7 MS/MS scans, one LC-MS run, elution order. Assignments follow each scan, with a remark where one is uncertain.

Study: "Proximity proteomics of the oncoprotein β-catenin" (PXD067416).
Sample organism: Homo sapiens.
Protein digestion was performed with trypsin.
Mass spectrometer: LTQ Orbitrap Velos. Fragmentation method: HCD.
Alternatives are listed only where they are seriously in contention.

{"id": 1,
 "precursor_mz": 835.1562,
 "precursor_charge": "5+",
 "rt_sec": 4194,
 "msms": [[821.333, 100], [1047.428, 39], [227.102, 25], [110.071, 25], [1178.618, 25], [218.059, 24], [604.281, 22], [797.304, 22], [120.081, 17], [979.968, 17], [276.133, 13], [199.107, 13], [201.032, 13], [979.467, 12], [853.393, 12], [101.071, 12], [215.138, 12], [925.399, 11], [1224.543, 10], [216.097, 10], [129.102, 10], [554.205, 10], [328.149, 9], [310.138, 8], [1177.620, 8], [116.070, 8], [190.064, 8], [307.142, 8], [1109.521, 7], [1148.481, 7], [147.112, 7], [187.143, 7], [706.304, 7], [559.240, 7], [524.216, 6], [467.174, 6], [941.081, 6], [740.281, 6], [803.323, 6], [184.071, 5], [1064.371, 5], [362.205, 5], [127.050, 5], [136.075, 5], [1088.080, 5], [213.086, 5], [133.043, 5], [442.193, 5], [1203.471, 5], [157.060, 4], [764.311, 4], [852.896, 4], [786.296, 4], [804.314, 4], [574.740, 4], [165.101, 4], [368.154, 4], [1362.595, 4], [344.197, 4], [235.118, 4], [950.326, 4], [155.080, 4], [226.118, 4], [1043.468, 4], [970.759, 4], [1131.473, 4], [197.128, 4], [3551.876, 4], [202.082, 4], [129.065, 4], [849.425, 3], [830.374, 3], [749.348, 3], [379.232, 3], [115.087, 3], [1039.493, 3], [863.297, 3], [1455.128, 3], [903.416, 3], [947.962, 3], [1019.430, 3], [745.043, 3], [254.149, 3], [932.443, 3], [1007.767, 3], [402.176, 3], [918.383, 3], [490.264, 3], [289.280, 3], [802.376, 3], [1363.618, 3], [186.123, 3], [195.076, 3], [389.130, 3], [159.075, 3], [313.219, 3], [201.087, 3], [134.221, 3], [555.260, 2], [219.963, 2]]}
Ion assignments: 101.071 = immonium Q | 110.071 = immonium H | 120.081 = immonium F | 129.102 = y(1)-H2O | 133.043 = immonium C(cam) | 136.075 = immonium Y | 147.112 = y(1) | 155.080 = internal PG | 184.071 = internal NS-H2O | 186.123 = internal KG | 190.064 = a(2) | 197.128 = internal VP | 199.107 = internal PE-CO | 202.082 = internal NS | 213.086 = internal DP | 216.097 = internal TN | 218.059 = b(2) | 227.102 = internal PE | 235.118 = internal HP | 254.149 = internal PGV | 307.142 = y(2) | 310.138 = internal PET-H2O | 328.149 = internal PET | 344.197 = internal PVF | 389.130 = internal SDDA | 402.176 = internal TYH | 442.193 = internal PETN | 467.174 = y(3) | 524.216 = b(9)^2 | 554.205 = y(4) | 555.260 = y(9)^2 | 559.240 = b(5) | 574.740 = b(10)^2 | 706.304 = b(6) | 740.281 = y(5) | 797.304 = y(6) | 803.323 = b(7)-H2O | 804.314 = b(7)-NH3 | 821.333 = b(7) | 852.896 = y(14)^2 | 853.393 = y(14)^2 13C | 918.383 = b(8) | 925.399 = y(7) | 979.467 = y(17)^2 | 979.968 = y(17)^2 13C | 1007.767 = y(26)^3 | 1019.430 = a(9) | 1039.493 = y(18)-NH3^2 | 1047.428 = b(9) | 1109.521 = y(9) | 1148.481 = b(10) | 1224.543 = y(10)
Possible identities:
* GC[Carbamidomethyl]GQRFDPETNSDDAC[Carbamidomethyl]TYHPGVPVFHDALKGWSC[Carbamidomethyl]C[Carbamidomethyl]K isolated at M+3 (likely, 75%)
* GC[Carbamidomethyl]GQRFDPETN[Deamidated]SDDAC[Carbamidomethyl]TYHPGVPVFHDALKGWSC[Carbamidomethyl]C[Carbamidomethyl]K isolated at M+2 (unlikely, 20%)
The extra dalton could be deamidation or an isotope peak.
Source protein: Cysteine and histidine-rich domain-containing protein 1 (CHORDC1, Q9UHD1)
Precursor neutral mass: 4170.745 Da (M+3 peak)

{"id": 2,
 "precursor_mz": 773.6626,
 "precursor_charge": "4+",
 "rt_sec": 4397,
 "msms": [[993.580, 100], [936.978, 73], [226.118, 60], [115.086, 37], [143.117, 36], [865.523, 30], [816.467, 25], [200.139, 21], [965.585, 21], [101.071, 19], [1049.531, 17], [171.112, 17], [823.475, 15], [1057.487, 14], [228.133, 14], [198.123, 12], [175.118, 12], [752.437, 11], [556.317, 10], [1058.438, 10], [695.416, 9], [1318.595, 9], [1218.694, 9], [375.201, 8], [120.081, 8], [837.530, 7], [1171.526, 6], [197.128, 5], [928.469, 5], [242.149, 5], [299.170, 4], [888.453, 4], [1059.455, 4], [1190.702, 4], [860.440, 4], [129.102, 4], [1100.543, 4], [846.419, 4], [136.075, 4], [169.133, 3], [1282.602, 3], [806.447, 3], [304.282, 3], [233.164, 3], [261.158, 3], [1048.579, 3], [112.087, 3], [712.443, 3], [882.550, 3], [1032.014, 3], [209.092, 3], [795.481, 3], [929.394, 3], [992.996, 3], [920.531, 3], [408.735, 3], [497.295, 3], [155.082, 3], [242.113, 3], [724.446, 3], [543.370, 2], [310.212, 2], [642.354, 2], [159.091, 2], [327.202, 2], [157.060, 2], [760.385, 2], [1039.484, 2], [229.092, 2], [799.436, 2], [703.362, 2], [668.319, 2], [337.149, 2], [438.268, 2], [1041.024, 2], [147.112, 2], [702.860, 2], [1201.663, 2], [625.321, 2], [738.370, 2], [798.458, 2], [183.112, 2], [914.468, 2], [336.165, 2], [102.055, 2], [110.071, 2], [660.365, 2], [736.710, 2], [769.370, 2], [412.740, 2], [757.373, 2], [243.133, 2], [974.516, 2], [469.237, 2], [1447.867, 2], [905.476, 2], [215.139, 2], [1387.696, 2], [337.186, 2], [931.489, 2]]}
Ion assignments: 101.071 = immonium Q | 102.055 = immonium E | 112.087 = immonium R-NH3 | 143.117 = a(2) | 155.082 = internal PG | 159.091 = immonium W | 169.133 = internal PV-CO | 171.112 = b(2) | 175.118 = y(1) | 197.128 = internal PV | 198.123 = internal QP-CO | 200.139 = internal VQ-CO | 226.118 = internal QP | 228.133 = internal VQ | 242.113 = internal PGS | 242.149 = internal LQ | 299.170 = b(3) | 310.212 = internal PVL | 408.735 = y(7)^2 | 438.268 = internal PVLQ | 469.237 = internal PGSLN | 497.295 = b(9)^2 | 543.370 = y(4) | 556.317 = b(5) | 702.860 = y(12)^2 | 703.362 = y(12)^2 13C | 724.446 = a(7) | 752.437 = b(7) | 798.458 = y(7)-H2O | 799.436 = y(7)-NH3 | 816.467 = y(7) | 837.530 = a(8) | 865.523 = b(8) | 888.453 = y(16)^2 | 914.468 = y(8)-NH3 | 928.469 = y(17)-NH3^2 | 931.489 = y(8) | 936.978 = y(17)^2 | 965.585 = a(9) | 993.580 = b(9) | 1041.024 = y(19)-NH3^2 | 1049.531 = y(19)^2 | 1100.543 = y(9)-NH3 | 1190.702 = a(11) | 1201.663 = b(11)-NH3 | 1218.694 = b(11) | 1387.696 = y(12)-NH3
Possible identities:
* AVQTRPVLQPQPGSLNSSIWDGSEVLRR isolated at M+1 (probable, 90%)
Mods: none
Share of listed intensity explained: 72%
Source protein: Protein PAT1 homolog 1 (PATL1, Q86TB9)
Precursor neutral mass: 3090.621 Da (M+1 peak)
Order taken from the database: A1-V2, T4-R5, P6-V7, P10-Q11, G13-N16, S17-W20, G22-E24, V25-R27

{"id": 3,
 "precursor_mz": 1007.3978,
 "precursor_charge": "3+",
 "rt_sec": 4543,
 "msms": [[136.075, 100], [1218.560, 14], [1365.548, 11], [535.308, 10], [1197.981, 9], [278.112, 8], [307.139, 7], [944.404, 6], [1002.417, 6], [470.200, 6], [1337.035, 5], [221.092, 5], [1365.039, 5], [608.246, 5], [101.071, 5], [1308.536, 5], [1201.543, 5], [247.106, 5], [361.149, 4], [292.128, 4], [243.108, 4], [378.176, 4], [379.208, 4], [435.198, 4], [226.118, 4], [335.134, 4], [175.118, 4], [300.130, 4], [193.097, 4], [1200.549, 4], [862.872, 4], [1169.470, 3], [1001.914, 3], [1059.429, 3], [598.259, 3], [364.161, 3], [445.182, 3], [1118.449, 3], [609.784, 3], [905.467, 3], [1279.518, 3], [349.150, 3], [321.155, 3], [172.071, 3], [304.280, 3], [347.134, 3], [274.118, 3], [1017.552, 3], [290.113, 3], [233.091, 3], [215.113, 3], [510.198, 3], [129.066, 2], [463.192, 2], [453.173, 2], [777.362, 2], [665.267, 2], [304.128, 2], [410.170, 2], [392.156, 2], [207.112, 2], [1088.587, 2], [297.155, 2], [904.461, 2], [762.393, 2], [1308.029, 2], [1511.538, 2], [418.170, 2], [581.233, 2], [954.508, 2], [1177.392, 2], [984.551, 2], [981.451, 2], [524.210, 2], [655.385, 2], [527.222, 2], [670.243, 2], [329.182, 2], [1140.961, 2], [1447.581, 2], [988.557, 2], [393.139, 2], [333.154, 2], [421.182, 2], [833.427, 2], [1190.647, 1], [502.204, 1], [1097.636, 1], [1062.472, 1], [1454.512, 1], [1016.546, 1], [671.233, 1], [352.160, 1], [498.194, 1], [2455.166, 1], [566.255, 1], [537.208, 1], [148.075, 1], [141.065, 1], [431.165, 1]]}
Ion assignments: 101.071 = a(2) | 129.066 = b(2) | 136.075 = immonium Y | 172.071 = internal GGG | 175.118 = y(1) | 193.097 = internal YG-CO | 215.113 = y(2)-NH3 | 221.092 = internal YG | 274.118 = b(3)-H2O | 278.112 = internal YN | 292.128 = b(3) | 321.155 = a(4) | 335.134 = internal GYN | 349.150 = b(4) | 379.208 = y(3) | 392.156 = internal GGYN | 393.139 = internal YND | 435.198 = a(6) | 445.182 = b(6)-H2O | 463.192 = b(6) | 535.308 = y(4) | 608.246 = b(7)-H2O | 609.784 = y(11)^2 | 665.267 = b(8)-H2O | 777.362 = y(7)-NH3 | 862.872 = y(16)^2 | 944.404 = y(17)^2 | 981.451 = y(9)-NH3 | 1001.914 = y(18)^2 | 1002.417 = y(18)^2 13C | 1059.429 = y(19)^2 | 1140.961 = y(20)^2 | 1169.470 = y(21)^2 | 1197.981 = y(22)^2 | 1200.549 = y(11)-H2O | 1201.543 = y(11)-NH3 | 1218.560 = y(11) | 1279.518 = y(23)^2 | 1308.029 = y(24)^2 | 1308.536 = y(24)^2 13C | 1365.039 = y(26)^2 | 1365.548 = y(26)^2 13C
Possible identities:
* GAYGGGYGGYDDYGGYNDGYGFGSDRFGR (probable, 90%)
Mods: none
Share of listed intensity explained: 67%
Precursor neutral mass: 3019.172 Da
Order taken from the database: G1-A2, G14-D18, G19-D25, F27-G28

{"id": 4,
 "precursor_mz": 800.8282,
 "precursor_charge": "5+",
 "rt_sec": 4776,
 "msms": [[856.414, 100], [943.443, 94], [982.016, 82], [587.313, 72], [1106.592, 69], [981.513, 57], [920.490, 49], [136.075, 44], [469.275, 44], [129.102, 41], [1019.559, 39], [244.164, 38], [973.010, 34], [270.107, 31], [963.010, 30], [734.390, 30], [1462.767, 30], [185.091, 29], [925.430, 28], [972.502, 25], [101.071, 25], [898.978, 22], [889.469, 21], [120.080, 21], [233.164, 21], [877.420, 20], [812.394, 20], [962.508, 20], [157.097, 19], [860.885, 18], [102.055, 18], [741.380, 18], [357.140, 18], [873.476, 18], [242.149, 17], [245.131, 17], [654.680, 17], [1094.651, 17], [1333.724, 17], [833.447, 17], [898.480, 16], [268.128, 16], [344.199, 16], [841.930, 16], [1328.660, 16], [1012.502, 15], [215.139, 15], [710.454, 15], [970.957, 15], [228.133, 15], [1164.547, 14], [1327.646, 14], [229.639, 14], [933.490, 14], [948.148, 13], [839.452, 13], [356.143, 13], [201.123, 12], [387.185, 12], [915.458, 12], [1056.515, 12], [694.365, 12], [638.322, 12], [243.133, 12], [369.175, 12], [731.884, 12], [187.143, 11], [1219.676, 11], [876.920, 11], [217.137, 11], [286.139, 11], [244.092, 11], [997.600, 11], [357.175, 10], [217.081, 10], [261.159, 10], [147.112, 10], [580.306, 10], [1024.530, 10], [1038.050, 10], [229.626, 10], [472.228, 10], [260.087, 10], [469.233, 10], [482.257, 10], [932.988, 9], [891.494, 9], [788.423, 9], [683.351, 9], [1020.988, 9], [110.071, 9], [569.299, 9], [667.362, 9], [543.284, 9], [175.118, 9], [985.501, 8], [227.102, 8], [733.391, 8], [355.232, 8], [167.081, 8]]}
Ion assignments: 101.071 = immonium Q | 102.055 = immonium E | 110.071 = immonium H | 129.102 = y(1)-H2O | 147.112 = y(1) | 157.097 = internal SP-CO | 167.081 = internal SP-H2O | 185.091 = internal SP | 187.143 = internal TI-CO | 201.123 = internal TV | 215.139 = internal TI | 217.081 = internal ES | 228.133 = internal NI | 242.149 = internal LQ | 243.133 = internal IE | 244.092 = internal EN | 244.164 = y(2) | 260.087 = internal GDS | 268.128 = internal STP-H2O | 270.107 = internal PGD | 286.139 = internal STP | 355.232 = internal LLQ | 357.140 = internal PGDS | 357.175 = internal IEN | 387.185 = internal PSTT | 469.233 = b(4)-NH3 | 469.275 = y(4) | 472.228 = b(9)^2 | 569.299 = b(5)-H2O | 580.306 = y(5)-NH3 | 587.313 = b(5) | 654.680 = y(18)^3 | 667.362 = y(12)^2 | 731.884 = y(13)^2 | 734.390 = y(6) | 741.380 = b(7) | 788.423 = y(14)^2 | 841.930 = b(16)^2 | 856.414 = b(8) | 889.469 = y(16)^2 | 898.480 = b(17)^2 | 898.978 = b(17)^2 13C | 920.490 = y(8) | 925.430 = b(9)-H2O | 932.988 = y(17)^2 | 933.490 = y(17)^2 13C | 943.443 = b(9) | 962.508 = b(18)^2 | 963.010 = b(18)^2 13C | 972.502 = y(18)-H2O^2 | 973.010 = y(18)-NH3^2 | 981.513 = y(18)^2 | 982.016 = y(18)^2 13C | 1019.559 = y(9) | 1038.050 = y(19)^2 | 1106.592 = y(10) | 1219.676 = y(11) | 1327.646 = b(13) | 1328.660 = b(13) 13C | 1333.724 = y(12) | 1462.767 = y(13)
Possible identities:
* LRESTPGDSPSTVNKLLQLPSTTIENISVSVHQPQPK isolated at M+2 (probable, 95%)
Mods: none
Share of listed intensity explained: 73%
Source protein: Ubiquitin-associated protein 2 (UBAP2, Q5T6F2)
Precursor neutral mass: 3999.105 Da (M+2 peak)
Order taken from the database: L1-T5, P6-G7, P10-V13, N14-L16, S30-V31, H32-Q33, P34-Q35

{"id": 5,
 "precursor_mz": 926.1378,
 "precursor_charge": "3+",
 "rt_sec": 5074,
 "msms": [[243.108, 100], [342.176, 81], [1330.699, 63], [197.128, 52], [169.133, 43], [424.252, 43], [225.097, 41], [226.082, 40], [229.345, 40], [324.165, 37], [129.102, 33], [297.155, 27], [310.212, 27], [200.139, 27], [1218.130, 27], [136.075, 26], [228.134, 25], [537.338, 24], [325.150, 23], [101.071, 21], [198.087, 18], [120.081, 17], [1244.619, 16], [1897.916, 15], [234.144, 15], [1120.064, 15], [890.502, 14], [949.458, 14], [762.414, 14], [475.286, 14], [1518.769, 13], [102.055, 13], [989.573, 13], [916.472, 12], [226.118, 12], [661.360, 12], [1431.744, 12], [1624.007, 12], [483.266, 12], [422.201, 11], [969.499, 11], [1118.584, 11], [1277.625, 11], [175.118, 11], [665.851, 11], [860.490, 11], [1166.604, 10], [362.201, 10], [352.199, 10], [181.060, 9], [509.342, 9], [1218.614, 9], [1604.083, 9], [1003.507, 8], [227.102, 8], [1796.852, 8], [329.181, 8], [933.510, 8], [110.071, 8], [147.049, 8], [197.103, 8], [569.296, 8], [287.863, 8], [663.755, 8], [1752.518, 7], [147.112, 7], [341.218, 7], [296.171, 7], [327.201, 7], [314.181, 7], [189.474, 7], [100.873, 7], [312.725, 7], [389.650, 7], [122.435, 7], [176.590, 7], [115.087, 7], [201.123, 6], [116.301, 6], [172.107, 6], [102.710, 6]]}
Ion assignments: 101.071 = a(1) | 102.055 = immonium E | 129.102 = y(1)-H2O | 136.075 = immonium Y | 147.112 = y(1) | 169.133 = internal VP-CO | 197.128 = internal VP | 225.097 = b(2)-H2O | 226.082 = b(2)-NH3 | 227.102 = internal PE | 234.144 = y(2) | 243.108 = b(2) | 310.212 = internal PVI | 314.181 = a(3) | 324.165 = b(3)-H2O | 325.150 = b(3)-NH3 | 329.181 = internal LQS | 342.176 = b(3) | 362.201 = y(3) | 422.201 = b(4)-NH3 | 475.286 = y(4) | 661.360 = y(5) | 665.851 = y(11)^2 | 762.414 = y(6) | 890.502 = y(7) | 949.458 = y(16)^2 | 989.573 = y(8) | 1120.064 = y(19)^2 | 1218.130 = y(21)^2 | 1330.699 = y(11) | 1431.744 = y(12) | 1518.769 = y(13) | 1796.852 = y(15) | 1897.916 = y(16)
Possible identities:
* QNVPVIN[Deamidated]ITYDSTPEDVKTWLQSK (likely, 70%)
* QNVPVINITYDSTPEDVKTWLQSK isolated at M+1 (unlikely, 20%)
The extra dalton could be deamidation or an isotope peak.
Source protein: Epidermal growth factor receptor kinase substrate 8 (EPS8, Q12929)
Precursor neutral mass: 2775.392 Da

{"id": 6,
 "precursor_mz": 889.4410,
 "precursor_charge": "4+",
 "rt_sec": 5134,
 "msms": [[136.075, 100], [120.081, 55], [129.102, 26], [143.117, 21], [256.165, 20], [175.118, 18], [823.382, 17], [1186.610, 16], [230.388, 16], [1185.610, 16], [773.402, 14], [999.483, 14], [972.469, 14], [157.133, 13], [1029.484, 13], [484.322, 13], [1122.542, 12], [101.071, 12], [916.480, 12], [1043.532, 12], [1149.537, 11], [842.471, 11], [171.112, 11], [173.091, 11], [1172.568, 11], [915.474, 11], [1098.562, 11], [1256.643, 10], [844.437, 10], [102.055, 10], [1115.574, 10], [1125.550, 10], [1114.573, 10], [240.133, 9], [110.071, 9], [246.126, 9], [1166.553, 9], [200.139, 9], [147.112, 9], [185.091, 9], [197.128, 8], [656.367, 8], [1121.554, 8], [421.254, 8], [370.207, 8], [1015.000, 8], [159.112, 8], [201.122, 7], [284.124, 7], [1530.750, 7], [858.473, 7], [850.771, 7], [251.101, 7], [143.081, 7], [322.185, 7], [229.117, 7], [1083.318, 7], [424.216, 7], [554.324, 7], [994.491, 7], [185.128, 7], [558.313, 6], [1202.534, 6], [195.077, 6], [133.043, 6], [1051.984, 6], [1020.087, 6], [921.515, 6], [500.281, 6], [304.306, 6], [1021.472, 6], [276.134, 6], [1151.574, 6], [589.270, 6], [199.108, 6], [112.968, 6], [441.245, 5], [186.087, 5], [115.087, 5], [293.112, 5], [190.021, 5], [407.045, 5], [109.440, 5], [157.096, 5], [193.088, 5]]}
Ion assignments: 101.071 = immonium Q | 102.055 = immonium E | 110.071 = immonium H | 115.087 = a(2) | 129.102 = y(1)-H2O | 133.043 = immonium C(cam) | 143.081 = b(2) | 147.112 = y(1) | 200.139 = y(3)-NH3^2 | 256.165 = b(3) | 370.207 = y(9)^3 | 424.216 = b(5)-NH3 | 441.245 = b(5) | 554.324 = b(6) | 858.473 = y(7) | 999.483 = b(10) | 1029.484 = y(18)^2 | 1098.562 = b(11) | 1121.554 = y(20)^2
Possible identities:
* AALANLC[Carbamidomethyl]IGDVITAIDGENTSNMTHLEAQNRIK isolated at M+1 (possible, 55%)
* AALANLC[Carbamidomethyl]IGDVITAIDGENTSN[Deamidated]MTHLEAQNRIK (unlikely, 15%)
* AALANLC[Carbamidomethyl]IGDVITAIDGEN[Deamidated]TSNMTHLEAQNRIK (unlikely, 15%)
The extra dalton could be deamidation or an isotope peak.
Source protein: PDZ and LIM domain protein 1 (PDLIM1, O00151)
Precursor neutral mass: 3553.735 Da (M+1 peak)

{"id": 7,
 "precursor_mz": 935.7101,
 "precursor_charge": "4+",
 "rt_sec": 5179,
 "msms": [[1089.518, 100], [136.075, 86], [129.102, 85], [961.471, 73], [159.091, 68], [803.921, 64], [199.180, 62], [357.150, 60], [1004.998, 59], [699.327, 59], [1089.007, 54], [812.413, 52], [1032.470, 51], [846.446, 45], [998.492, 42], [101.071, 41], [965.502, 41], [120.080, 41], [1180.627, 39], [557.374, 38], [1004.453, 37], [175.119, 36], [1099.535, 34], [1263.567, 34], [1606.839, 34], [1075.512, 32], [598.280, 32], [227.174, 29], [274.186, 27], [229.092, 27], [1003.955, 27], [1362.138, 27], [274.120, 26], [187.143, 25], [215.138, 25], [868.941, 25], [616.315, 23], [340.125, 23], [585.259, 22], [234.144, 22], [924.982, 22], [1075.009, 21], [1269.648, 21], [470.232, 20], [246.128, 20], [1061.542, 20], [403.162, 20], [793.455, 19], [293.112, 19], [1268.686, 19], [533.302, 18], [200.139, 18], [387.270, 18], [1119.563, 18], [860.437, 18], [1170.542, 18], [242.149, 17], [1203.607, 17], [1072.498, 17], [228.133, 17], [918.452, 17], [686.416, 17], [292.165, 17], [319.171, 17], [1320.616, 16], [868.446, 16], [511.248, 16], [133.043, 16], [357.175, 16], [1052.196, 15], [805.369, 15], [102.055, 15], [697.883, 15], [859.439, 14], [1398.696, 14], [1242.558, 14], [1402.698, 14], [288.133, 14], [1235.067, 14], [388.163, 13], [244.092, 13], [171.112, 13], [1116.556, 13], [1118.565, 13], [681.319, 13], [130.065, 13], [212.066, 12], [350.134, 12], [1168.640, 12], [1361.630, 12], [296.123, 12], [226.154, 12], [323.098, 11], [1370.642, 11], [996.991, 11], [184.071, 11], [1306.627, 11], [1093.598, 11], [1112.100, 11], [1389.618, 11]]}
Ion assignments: 101.071 = immonium Q | 102.055 = immonium E | 120.080 = immonium F | 133.043 = immonium C(cam) | 175.119 = y(1) | 212.066 = b(2)-NH3 | 229.092 = b(2) | 319.171 = y(3) | 340.125 = b(3)-NH3 | 357.150 = b(3) | 357.175 = internal QLD | 388.163 = internal NIC[Carbamidomethyl] | 403.162 = internal C[Carbamidomethyl]IE | 470.232 = b(4) | 533.302 = y(5) | 585.259 = b(5) | 697.883 = y(13)^2 | 793.455 = y(7) | 803.921 = y(15)^2 | 859.439 = y(16)-H2O^2 | 868.446 = y(16)^2 | 868.941 = y(16)^2 13C | 924.982 = y(17)^2 | 965.502 = y(9) | 998.492 = b(9) | 1004.998 = y(18)^2 | 1061.542 = y(19)^2 | 1093.598 = y(10) | 1118.565 = y(20)^2 | 1180.627 = y(11) | 1242.558 = b(11) | 1361.630 = a(12) | 1389.618 = b(12) | 1606.839 = y(15)
Possible identities:
* NNQLDPTSKEDFLNIC[Carbamidomethyl]IEPDTISKGDFITIGSR isolated at M+2 (probable, 95%)
Mods: carbamidomethylation on C16
Share of listed intensity explained: 33%
Source protein: Acylglycerol kinase, mitochondrial (AGK, Q53H12)
Precursor neutral mass: 3738.811 Da (M+2 peak)
Order taken from the database: P6-K9, E10-D11, P19-D20, T21-I22, G25-D26, F27-I28, T29-I30, G31-S32